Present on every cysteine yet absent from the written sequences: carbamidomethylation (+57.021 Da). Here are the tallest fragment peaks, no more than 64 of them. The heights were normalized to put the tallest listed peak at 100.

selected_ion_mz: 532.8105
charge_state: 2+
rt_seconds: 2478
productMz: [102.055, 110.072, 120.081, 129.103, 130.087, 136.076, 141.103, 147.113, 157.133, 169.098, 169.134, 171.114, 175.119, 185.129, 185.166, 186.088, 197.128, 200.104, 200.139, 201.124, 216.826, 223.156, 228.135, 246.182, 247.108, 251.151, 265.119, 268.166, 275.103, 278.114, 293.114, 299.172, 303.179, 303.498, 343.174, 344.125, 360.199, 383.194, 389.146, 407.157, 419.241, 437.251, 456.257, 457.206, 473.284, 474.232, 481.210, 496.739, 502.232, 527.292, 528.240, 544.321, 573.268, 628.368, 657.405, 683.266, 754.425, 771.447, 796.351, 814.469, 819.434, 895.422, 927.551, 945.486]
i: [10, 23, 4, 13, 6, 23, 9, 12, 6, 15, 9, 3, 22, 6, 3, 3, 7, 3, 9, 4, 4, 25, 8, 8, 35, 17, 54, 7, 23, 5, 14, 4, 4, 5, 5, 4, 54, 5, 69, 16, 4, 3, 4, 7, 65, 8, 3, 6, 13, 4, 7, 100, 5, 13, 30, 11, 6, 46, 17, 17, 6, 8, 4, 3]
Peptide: HISVPLGDVK
Confidence in the match: 90%
Formula: C48H81N13O14; Precursor mass error: +3.6 ppm; Matched intensity: 16%; Bond coverage: 5 of 9; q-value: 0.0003; Protein match: Ribose-phosphate pyrophosphokinase (prs, A0ABT6TRF6); Residues: 26-35
Ion assignments: 223.156: a2 | 110.072: immonium H | 251.151: b2 | 814.469: y8 | 628.368: y6 | 129.103: y1-H2O | 147.113: y1 | 246.182: y2 | 130.087: y1-NH3 | 819.434: b8 | 927.551: y9 | 419.241: b4-H2O | 437.251: b4

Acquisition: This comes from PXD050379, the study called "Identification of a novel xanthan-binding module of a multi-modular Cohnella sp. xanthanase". The sample was obtained from Cohnella sp. The sample: strain: 56 VKM B-36720; genome: JAZDQE000000000; material: culture supernatant (secretome); extract: in-gel tryptic digest. The protease used was trypsin. Instrument: Q Exactive HF (fragmentation by HCD).